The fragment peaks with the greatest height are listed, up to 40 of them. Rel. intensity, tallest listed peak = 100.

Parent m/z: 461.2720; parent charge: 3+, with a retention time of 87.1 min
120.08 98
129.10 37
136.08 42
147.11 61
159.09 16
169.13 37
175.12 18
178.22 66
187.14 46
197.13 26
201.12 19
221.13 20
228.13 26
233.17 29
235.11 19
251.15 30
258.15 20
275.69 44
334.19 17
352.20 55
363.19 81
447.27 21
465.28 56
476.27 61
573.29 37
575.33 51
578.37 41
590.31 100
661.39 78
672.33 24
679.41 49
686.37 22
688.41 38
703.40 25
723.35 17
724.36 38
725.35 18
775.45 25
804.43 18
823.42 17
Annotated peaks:
147.11 → y(1)
363.19 → y(3)
476.27 → y(4)
590.31 → y(5)
703.40 → y(6)
352.20 → b(3)
465.28 → b(4)
578.37 → b(5)
679.41 → b(6)
129.10 → y(1)-H2O
258.15 → y(2)-H2O
573.29 → y(5)-NH3
686.37 → y(6)-NH3
575.33 → y(10)-H2O++
197.13 → b(2)-H2O
334.19 → b(3)-H2O
447.27 → b(4)-H2O
187.14 → a(2)
201.12 → int(LS)
228.13 → int(LN)
251.15 → int(LH)
Assignment: TLHLLTLNLSEK
Match confidence: 99%
Modified residues: none; Calculated mass: 1380.7977 Da; Mass error: -2.5 ppm; Explained intensity: 57%; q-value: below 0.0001; From protein: Fasciculation and elongation protein zeta-2 (FEZ2, Q9UHY8); Species: Homo sapiens

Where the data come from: Origin (species): Homo sapiens. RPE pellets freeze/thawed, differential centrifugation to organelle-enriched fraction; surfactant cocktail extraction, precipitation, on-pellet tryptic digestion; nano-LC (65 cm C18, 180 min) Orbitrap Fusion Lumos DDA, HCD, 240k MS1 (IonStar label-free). Recorded for this sample: material: retinal pigment epithelium, organelle-enriched fraction; clinical group: early AMD (Minnesota Grading System stage 2). The digesting enzyme was trypsin. Instrument | Orbitrap Fusion Lumos.